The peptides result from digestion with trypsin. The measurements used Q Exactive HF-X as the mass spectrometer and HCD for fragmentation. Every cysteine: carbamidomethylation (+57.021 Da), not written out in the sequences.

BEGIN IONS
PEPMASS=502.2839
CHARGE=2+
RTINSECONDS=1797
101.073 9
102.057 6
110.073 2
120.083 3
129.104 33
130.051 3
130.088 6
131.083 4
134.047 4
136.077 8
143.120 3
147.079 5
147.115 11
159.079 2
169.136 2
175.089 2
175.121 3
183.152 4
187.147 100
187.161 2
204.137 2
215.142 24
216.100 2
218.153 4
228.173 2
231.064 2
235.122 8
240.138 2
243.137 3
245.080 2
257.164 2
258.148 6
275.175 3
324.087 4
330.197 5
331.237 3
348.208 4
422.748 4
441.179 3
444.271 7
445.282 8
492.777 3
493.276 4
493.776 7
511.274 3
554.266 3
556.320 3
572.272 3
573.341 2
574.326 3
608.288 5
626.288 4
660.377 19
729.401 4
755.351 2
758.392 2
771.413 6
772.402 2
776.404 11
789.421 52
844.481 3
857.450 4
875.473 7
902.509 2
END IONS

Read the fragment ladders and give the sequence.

The precursor ion at m/z 502.2839 carries charge 2+, so its neutral mass is 1002.553 Da.

y series, read from the C-terminus, starting from water plus a proton (19.018):
y1 147.115: +128.097 = K
y2 218.153: +71.038 = A
y3 331.237: +113.084 = L/I
y4 445.282: +114.045 = N
y5 573.341: +128.059 = Q
y6 660.377: +87.036 = S
y7 789.421: +129.044 = E
y8 902.509: +113.088 = L/I
How far from the last y ion to MH+? 101.05 = T

b series, N-terminal end first, starting from the mass of a proton (1.007):
b2 215.142: +214.135 = perhaps L/I + T (order unknown)
b ion 857.450: +642.308 = a stretch that the mass alone does not identify
Mass difference, last b ion to MH+ minus H2O: 128.10 = K

Result: TLESQNLAK, 1002.535 Da (calculated). Caveat: nothing in these steps tells L from I.

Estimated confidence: almost certain
Ion assignments:
ion	m/z
Imm-Q	101.073
Imm-E	102.057
y1-H2O	129.104
y1-NH3	130.088
y1	147.115
a2	187.147
b2	215.142
SQ internal	216.100
y2	218.153
LE internal	243.137
y3	331.237
y4	445.282
p-H2O^2+	493.276
y5-NH3	556.320
y5	573.341
y6	660.377
y7-H2O	771.413
y7	789.421
b8	857.450
y8	902.509